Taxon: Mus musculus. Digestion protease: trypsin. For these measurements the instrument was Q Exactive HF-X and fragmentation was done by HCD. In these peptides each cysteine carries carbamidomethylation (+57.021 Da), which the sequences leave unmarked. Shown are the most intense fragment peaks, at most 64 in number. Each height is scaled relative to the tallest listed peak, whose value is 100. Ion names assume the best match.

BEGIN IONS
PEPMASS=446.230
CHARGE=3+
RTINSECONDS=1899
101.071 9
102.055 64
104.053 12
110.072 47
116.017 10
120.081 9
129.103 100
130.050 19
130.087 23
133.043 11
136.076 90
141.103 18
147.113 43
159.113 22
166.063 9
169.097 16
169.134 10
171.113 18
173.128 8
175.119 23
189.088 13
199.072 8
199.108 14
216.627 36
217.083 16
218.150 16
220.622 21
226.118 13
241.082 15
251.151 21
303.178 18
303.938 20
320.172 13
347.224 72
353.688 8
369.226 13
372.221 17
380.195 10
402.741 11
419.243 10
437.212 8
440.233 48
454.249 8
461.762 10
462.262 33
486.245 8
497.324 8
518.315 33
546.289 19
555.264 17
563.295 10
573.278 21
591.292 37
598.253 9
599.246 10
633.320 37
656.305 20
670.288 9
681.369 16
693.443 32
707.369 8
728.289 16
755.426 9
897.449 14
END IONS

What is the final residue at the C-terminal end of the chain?
Arginine (R).

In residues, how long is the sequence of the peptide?
It contains 10 residues.

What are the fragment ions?
175.119: y(1) +R, 303.178: y(2) +Q, 440.233: y(3) +H, 220.622: y(3)++, 555.264: y(4) +D, 656.305: y(5) +T, 320.172: b(2) +YR, 419.243: b(3) +V, 518.315: b(4) +V, 681.369: b(5) +Y, 897.449: b(7) +TD, 573.278: b(9)-NH3++, 101.071: imm(Q), 110.072: imm(H), 136.076: imm(Y)

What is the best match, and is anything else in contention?
YRVVYTDHQR 0.99

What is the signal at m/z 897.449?
You are looking at b(7) at m/z 897.449, which corresponds to the first 7 residues (YRVVYTD), charge 1+.